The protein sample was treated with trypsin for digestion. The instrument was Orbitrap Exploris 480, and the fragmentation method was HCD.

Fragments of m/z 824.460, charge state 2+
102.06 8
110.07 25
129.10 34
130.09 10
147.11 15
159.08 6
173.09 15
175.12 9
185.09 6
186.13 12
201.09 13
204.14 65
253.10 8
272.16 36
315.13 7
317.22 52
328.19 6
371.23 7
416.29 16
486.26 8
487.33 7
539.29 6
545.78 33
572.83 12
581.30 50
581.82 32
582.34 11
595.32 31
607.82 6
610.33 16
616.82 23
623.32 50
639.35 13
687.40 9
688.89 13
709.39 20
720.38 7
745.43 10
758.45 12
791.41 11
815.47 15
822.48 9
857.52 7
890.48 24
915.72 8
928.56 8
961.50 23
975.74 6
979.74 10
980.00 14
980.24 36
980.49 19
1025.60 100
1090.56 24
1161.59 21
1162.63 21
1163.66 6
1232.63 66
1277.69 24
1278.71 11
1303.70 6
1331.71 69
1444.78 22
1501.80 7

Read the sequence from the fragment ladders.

From precursor m/z 824.460 and charge 2+, the neutral mass comes to 1646.905 Da.

y series (read from the C-terminus; start 19.018, water plus a proton):
y1 147.11: +128.09 = K
y2 204.14: +57.03 = G
y3 317.22: +113.08 = L/I
y4 416.29: +99.07 = V
y5 487.33: +71.04 = A
y7 687.40: +200.07 = maybe A + E, or C + P; order not shown
y8 758.45: +71.05 = A
y9 857.52: +99.07 = V
y10 928.56: +71.04 = A
y11 1025.60: +97.04 = P
y13 1277.69: +252.09 = maybe D + H; order not shown
Final y -> MH+: 370.22 = a gap, not read here

b-ion ladder, read starting at the N-terminus, from a single proton (1.007):
b2 159.08: +158.07 = maybe A + S, or G + T; order not shown
b3 272.16: +113.08 = L/I
b4 371.23: +99.07 = V
b5 486.26: +115.03 = D
b6 623.32: +137.06 = H
b7 720.38: +97.06 = P
b8 791.41: +71.03 = A
b9 890.48: +99.07 = V
b10 961.50: +71.02 = A
b11 1090.56: +129.06 = E
b12 1161.59: +71.03 = A
b13 1232.63: +71.04 = A
b14 1331.71: +99.08 = V
b15 1444.78: +113.07 = L/I
b16 1501.80: +57.02 = G
Remaining mass between the last b ion and MH+ - H2O: 128.10 = K

Putting the steps together: <gap 158.07>LVDHPAVAEAAVLGK. This is not a full sequence. Each L may be isoleucine.

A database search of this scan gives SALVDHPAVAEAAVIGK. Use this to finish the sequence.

- SA: calculated 158.069, observed 158.07
Its calculated mass is 1646.899 Da, and the precursor gives 1646.905.

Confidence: confident, 99%
Explained peaks: immonium E at 102.06 | immonium H at 110.07 | y1-18 at 129.10 | y1-17 at 130.09 | y1 at 147.11 | b2 at 159.08 | int AE-28 at 173.09 | y2-18 at 186.13 | int AE at 201.09 | y2 at 204.14 | int DH at 253.10 | b3 at 272.16 | y3 at 317.22 | int LVD at 328.19 | b4 at 371.23 | y4 at 416.29 | b5 at 486.26 | y5 at 487.33 | int PAVAEA at 539.29 | b11(2+) at 545.78 | y12-18(2+) at 572.83 | b12(2+) at 581.30 | y12(2+) at 581.82 | a6 at 595.32 | b13-18(2+) at 607.82 | b13(2+) at 616.82 | b6 at 623.32 | y13(2+) at 639.35 | y7 at 687.40 | y14(2+) at 688.89 | b7 at 720.38 | y15(2+) at 745.43 | y8 at 758.45 | b8 at 791.41 | parent-18(2+) at 815.47 | y9 at 857.52 | b9 at 890.48 | y10 at 928.56 | b10 at 961.50 | y11 at 1025.60 | b11 at 1090.56 | b12 at 1161.59 | b13 at 1232.63 | y13 at 1277.69 | a14 at 1303.70 | b14 at 1331.71 | b15 at 1444.78 | b16 at 1501.80